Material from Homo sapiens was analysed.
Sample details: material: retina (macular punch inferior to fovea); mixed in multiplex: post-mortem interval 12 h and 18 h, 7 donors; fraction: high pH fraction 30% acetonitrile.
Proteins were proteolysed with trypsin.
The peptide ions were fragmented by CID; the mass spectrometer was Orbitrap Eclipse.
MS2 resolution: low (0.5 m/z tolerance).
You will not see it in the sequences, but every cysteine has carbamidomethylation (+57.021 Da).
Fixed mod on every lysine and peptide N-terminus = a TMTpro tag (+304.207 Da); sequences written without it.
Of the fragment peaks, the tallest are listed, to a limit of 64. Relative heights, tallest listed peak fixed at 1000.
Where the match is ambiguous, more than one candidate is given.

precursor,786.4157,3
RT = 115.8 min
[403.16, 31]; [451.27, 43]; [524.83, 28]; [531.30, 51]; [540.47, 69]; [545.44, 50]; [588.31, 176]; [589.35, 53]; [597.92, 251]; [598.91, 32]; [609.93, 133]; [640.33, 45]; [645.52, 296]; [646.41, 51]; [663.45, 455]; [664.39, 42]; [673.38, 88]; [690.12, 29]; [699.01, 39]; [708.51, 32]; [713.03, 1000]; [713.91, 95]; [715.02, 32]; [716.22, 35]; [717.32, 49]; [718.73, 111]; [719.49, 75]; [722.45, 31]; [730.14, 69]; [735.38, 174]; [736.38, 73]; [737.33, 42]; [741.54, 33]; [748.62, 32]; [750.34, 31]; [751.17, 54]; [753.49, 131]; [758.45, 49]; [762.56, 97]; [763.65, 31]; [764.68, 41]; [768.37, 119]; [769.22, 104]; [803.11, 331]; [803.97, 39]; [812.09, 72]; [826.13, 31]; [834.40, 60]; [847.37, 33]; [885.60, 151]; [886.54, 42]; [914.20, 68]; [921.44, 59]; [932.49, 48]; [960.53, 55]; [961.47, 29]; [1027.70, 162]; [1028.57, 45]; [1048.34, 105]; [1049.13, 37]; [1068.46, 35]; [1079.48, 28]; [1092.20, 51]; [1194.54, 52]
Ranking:
1) VSNELLEEAFSVFGQVER: confident
Chemical formula: C99[13C]7H166N24[15N]2O34 | Intensity explained: 37% | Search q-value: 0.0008 | Protein match: Non-POU domain-containing octamer-binding protein (NONO, Q15233) | Location: 159-176 | Protein's organism: Homo sapiens
Annotated peaks: y3 403.16, y4 531.30, y5 588.31, y5 isotope 589.35, b8^2+ 609.93, b9^2+ 645.52, b10^2+ 718.73, y6 735.38, y6 isotope 736.38, b11-H2O^2+ 753.49, b11^2+ 762.56, b12-H2O^2+ 803.11, y7 834.40, b5 847.37, b13^2+ 885.60, y8 921.44, b6 960.53, b6 isotope 961.47, b16^2+ 1027.70, y9 1068.46